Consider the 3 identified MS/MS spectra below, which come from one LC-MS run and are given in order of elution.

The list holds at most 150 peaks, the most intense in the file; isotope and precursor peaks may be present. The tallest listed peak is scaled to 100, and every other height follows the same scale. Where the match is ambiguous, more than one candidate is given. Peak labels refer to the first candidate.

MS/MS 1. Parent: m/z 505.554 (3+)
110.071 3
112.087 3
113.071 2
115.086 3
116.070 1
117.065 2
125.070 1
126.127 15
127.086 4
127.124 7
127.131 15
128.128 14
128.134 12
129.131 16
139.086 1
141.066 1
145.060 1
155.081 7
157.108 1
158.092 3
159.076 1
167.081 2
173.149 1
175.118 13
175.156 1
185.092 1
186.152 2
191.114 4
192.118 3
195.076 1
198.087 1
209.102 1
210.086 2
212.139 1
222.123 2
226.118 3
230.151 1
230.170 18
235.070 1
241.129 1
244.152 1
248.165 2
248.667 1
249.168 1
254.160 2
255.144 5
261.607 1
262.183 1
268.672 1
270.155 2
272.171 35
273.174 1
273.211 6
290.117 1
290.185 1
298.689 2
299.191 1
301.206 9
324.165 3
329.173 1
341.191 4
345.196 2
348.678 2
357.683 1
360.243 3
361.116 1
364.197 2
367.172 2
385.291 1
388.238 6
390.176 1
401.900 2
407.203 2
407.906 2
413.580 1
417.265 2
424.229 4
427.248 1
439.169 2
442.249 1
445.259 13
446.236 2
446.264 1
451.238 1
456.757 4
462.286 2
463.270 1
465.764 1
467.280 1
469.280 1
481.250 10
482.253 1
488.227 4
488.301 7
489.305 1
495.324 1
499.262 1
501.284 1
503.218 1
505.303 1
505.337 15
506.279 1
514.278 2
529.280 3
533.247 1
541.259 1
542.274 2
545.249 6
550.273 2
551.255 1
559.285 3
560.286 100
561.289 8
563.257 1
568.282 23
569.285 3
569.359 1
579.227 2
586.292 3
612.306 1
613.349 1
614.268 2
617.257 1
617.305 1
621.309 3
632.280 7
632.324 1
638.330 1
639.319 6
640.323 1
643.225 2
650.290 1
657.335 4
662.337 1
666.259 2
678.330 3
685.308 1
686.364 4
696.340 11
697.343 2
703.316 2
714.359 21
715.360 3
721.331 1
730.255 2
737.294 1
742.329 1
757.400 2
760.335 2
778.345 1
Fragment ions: 112.087: imm R-NH3; 117.065: internal SG-CO; 126.127: reporter ion; 127.086: internal PG-CO; 127.124: reporter ion; 127.131: reporter ion; 128.128: reporter ion; 128.134: reporter ion; 129.131: reporter ion; 141.066: internal AS-H2O; 145.060: internal SG; 155.081: internal PG; 157.108: y(1)-H2O; 158.092: y(1)-NH3; 159.076: internal AS; 175.118: y(1); 226.118: internal PGA; 230.170: whole tag; 254.160: y(2)-H2O; 255.144: y(2)-NH3; 272.171: y(2); 273.174: y(2) isotope; 273.211: a(1); 301.206: b(1); 341.191: y(3)-H3PO4; 360.243: a(2); 388.238: b(2); 417.265: a(3); 427.248: b(3)-H2O; 439.169: y(3); 445.259: b(3); 446.264: b(3) isotope; 488.227: y(4)-H3PO4; 542.274: b(4)-H2O; 545.249: y(5)-H3PO4; 560.286: b(4); 561.289: b(4) isotope; 579.227: y(5)-CH4SO; 632.280: y(6)-H3PO4; 643.225: y(5); 657.335: b(5); 666.259: y(6)-CH4SO; 686.364: a(6); 703.316: y(7)-H3PO4; 714.359: b(6); 715.360: b(6) isotope; 730.255: y(6); 737.294: y(7)-CH4SO; 760.335: y(8)-H3PO4
Candidates, best first:
1. [TMT6plex]-ASGDPGASGM[Oxidation]S[Phospho]PR | almost certain, 99%
Calculated mass: 1513.6435 Da | Source protein: Putative RNA-binding protein 15B (RBM15B, Q8NDT2) | Measured neutral mass: 1513.640 Da

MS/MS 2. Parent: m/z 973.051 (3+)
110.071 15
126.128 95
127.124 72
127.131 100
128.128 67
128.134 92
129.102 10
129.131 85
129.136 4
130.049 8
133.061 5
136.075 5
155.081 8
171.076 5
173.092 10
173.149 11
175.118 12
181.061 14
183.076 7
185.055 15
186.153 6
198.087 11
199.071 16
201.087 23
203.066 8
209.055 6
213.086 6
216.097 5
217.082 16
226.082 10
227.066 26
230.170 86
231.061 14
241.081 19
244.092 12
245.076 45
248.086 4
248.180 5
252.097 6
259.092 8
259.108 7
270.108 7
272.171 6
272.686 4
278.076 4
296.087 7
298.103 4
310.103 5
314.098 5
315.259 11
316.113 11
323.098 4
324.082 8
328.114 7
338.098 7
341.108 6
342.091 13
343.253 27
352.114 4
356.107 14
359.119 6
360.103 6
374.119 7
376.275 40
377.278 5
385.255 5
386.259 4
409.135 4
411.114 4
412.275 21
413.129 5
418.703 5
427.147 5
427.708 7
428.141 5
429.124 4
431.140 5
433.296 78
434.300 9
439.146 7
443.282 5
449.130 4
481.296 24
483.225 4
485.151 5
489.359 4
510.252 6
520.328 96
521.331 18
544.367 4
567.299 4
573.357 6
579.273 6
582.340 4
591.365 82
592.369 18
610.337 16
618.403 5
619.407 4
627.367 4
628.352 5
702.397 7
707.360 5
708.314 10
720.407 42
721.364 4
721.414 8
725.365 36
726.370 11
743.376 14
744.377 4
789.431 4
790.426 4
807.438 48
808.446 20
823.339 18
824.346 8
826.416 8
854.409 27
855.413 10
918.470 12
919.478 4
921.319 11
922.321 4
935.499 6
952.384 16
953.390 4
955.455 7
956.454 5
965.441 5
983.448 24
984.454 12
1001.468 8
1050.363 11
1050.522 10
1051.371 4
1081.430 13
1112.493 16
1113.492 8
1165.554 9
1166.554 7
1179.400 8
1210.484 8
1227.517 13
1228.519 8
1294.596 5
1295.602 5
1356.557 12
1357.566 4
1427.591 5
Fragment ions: 126.128: reporter ion; 127.124: reporter ion; 127.131: reporter ion; 128.128: reporter ion; 128.134: reporter ion; 129.131: reporter ion; 129.136: reporter ion; 173.092: internal EA-CO; 183.076: internal EA-H2O; 198.087: internal QS-H2O; 199.071: internal SE-H2O; 201.087: internal EA; 203.066: internal DD-CO; 216.097: internal QS; 217.082: internal SE; 227.066: internal ED-H2O; 230.170: whole tag; 231.061: internal DD; 241.081: internal EE-H2O; 244.092: internal DQ; 245.076: internal ED; 259.092: internal EE; 298.103: internal DEA-H2O; 315.259: a(1); 316.113: internal DEA; 342.091: internal EDD-H2O; 343.253: b(1); 356.107: internal EDE-H2O; 359.119: internal DDQ; 360.103: internal EDD; 374.119: internal EDE; 376.275: y(1); 377.278: y(1) isotope; 412.275: b(2)-H3PO4; 431.140: internal AEDD; 433.296: y(2); 434.300: y(2) isotope; 510.252: b(2); 520.328: y(3); 521.331: y(3) isotope; 573.357: y(4)-H2O; 579.273: b(3)-H3PO4; 591.365: y(4); 592.369: y(4) isotope; 702.397: y(5)-H2O; 708.314: b(4)-H3PO4; 720.407: y(5); 721.414: y(5) isotope; 789.431: y(6)-H2O; 807.438: y(6); 808.446: y(6) isotope; 823.339: b(5)-H3PO4; 824.346: b(5)-H3PO4 isotope; 918.470: y(7)-NH3; 919.478: y(7)-NH3 isotope; 921.319: b(5); 922.321: b(5) isotope; 935.499: y(7); 952.384: b(6)-H3PO4; 953.390: b(6)-H3PO4 isotope; 1050.363: b(6); 1050.522: y(8); 1051.371: b(6) isotope; 1081.430: b(7)-H3PO4; 1165.554: y(9); 1166.554: y(9) isotope; 1179.400: b(7); 1294.596: y(10); 1295.602: y(10) isotope
Candidates, best first:
1. [TMT6plex]-LS[Phospho]S[Phospho]EDEEEDEAEDDQSEASGK[TMT6plex] | almost certain, 99%
Calculated mass: 2916.1364 Da | Source protein: Neuroguidin (NGDN, Q8NEJ9) | Measured neutral mass: 2916.131 Da

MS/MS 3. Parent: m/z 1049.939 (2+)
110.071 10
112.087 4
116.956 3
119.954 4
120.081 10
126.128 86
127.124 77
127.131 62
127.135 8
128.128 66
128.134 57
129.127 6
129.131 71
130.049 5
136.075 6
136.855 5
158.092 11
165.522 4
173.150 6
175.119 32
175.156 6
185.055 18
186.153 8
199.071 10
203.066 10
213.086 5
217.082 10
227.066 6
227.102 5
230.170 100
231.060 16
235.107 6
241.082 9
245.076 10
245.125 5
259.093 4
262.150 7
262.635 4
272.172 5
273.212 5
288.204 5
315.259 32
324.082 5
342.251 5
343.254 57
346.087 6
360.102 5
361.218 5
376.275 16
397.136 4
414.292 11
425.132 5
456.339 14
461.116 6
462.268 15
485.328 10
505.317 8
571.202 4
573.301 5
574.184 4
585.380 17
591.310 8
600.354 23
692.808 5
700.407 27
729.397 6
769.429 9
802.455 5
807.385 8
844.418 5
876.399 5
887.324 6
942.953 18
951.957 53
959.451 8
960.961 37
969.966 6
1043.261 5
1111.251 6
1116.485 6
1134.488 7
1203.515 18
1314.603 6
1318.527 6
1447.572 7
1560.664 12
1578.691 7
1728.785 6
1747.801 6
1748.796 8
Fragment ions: 112.087: imm R-NH3; 126.128: reporter ion; 127.124: reporter ion; 127.131: reporter ion; 127.135: reporter ion; 128.128: reporter ion; 128.134: reporter ion; 129.127: reporter ion; 129.131: reporter ion; 158.092: y(1)-NH3; 175.119: y(1); 230.170: whole tag; 245.125: y(2)-NH3; 262.150: y(2); 315.259: a(1); 343.254: b(1); 361.218: y(3); 456.339: b(2); 462.268: y(4); 573.301: y(5)-H2O; 585.380: b(3); 591.310: y(5); 700.407: b(4); 769.429: b(5)-H3PO4; 807.385: y(7); 876.399: y(8)-H3PO4; 1134.488: y(10)-H3PO4
Candidates, best first:
1. [TMT6plex]-LLEDS[Phospho]EES[Phospho]SEETVSR | highly likely, 95%
Calculated mass: 2097.8595 Da | Source protein: Pre-mRNA-splicing factor ATP-dependent RNA helicase DHX16 (DHX16, O60231) | Measured neutral mass: 2097.863 Da

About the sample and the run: Sampled organism(s): Homo sapiens. The sample: material: biliary tract cancer cells; strain: KKU-100; time: 15 min; extract: Fe(III)-IMAC phosphopeptide enrichment. Cleavage enzyme: trypsin. The data come from Q Exactive.